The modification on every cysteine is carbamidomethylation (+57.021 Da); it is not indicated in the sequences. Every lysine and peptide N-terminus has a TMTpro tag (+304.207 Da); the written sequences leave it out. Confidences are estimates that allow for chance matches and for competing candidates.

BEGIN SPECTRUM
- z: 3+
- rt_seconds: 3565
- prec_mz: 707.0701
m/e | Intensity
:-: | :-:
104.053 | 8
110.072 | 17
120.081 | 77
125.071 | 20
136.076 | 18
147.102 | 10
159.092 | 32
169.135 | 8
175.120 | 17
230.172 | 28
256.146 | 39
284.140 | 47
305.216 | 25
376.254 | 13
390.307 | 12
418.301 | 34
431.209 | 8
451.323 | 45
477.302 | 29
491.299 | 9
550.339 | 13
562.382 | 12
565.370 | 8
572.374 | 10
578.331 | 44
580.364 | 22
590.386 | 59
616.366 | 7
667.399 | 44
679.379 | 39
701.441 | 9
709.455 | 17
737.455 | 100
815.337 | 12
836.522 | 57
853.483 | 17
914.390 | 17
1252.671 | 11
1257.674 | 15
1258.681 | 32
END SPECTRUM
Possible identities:
* ATIFVPWFWSEK, 99%
Modified residues: only the fixed ones
Monoisotopic mass: 2118.1799 Da
Matched intensity: 62%
Bond coverage: 9 of 11
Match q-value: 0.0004
Protein: G-protein coupled receptor-associated sorting protein 1 (Gprasp1, Q5U4C1)
Residues: 573-584
Observed mass: 2118.188 Da
Order not fixed by the main ion series: P6-F8
Fragment annotation:
mz,ion
737.46,b4
120.08,immonium F
590.39,b3
836.52,b5
284.14,int. PW
451.32,y1
667.40,y3
256.15,int. PW-CO
159.09,immonium W
477.30,b2
305.22,cleaved tag
580.36,y2
853.48,y4
709.46,a4
376.25,b1
572.37,b3-H2O
431.21,int. PWF

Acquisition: The sample originates from Mus musculus. The sample: material: medial prefrontal cortex. Peptides were produced with trypsin as the protease. Spectra from Orbitrap Fusion Lumos.